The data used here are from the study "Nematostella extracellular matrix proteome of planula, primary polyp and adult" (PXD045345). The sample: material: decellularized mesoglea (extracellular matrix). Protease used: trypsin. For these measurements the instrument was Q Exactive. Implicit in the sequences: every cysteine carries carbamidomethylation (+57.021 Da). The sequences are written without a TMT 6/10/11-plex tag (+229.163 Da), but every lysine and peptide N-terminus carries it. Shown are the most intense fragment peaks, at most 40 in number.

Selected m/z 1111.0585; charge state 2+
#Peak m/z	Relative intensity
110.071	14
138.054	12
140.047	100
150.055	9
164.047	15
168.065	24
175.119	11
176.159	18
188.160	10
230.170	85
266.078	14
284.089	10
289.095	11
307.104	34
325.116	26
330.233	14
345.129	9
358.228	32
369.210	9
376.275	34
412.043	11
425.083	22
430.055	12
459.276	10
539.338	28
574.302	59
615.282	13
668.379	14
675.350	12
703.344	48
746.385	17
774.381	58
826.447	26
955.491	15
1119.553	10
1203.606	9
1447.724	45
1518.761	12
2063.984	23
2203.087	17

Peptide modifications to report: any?
No, none to report.

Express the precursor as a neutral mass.
Neutral mass = 2 × (m/z − 1.00728) = 2220.102 Da.

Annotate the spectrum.
376.275 [y1+ +K]; 539.338 [y2+ +Y]; 668.379 [y3+ +E]; 826.447 [y5+ +GT]; 955.491 [y6+ +E]; 1203.606 [y8+ +TF]; 1447.724 [y10+ +PF]; 1518.761 [y11+ +A]; 358.228 [b1+ +Q]; 459.276 [b2+ +T]; 574.302 [b3+ +D]; 703.344 [b4+ +E]; 774.381 [b5+ +A]; 1119.553 [b8+ +PFT]; 330.233 [a1+]; 675.350 [a4+]; 746.385 [a5+]; 230.170 [tag ion]

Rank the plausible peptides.
QTDEAPFTFEGTEYK (99%)